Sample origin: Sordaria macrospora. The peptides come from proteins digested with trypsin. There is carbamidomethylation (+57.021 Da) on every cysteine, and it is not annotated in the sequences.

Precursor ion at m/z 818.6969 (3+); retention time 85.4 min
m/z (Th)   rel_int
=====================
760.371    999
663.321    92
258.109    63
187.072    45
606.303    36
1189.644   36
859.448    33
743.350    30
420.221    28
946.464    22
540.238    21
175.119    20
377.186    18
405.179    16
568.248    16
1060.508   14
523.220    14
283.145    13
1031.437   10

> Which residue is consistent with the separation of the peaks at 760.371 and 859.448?
Observed 99.077, residue mass 99.068, matched to valine (V).

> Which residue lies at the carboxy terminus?
R, arginine.

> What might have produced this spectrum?
* GEAFYYGGWFSENSVPGWSGTR, probability 99%

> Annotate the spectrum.
- 175.119: y_1 +R
- 420.221: y_4 +SGT
- 606.303: y_5 +W
- 663.321: y_6 +G
- 760.371: y_7 +P
- 859.448: y_8 +V
- 946.464: y_9 +S
- 1060.508: y_10 +N
- 187.072: b_2 +GE
- 258.109: b_3 +A
- 405.179: b_4 +F
- 568.248: b_5 +Y
- 1031.437: b_9
- 743.350: y_7-NH3
- 377.186: a_4

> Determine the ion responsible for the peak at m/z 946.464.
For m/z 946.464, the assignment is y_9: the last 9 residues (SVPGWSGTR), charge 1+.

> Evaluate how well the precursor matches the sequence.
Theoretical m/z 818.6977; mass error -1.0 ppm.

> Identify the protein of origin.
Attractin/MKLN-like beta-propeller domain-containing protein (SMACR_08932, A0A8S8ZS68), residues 172 to 193.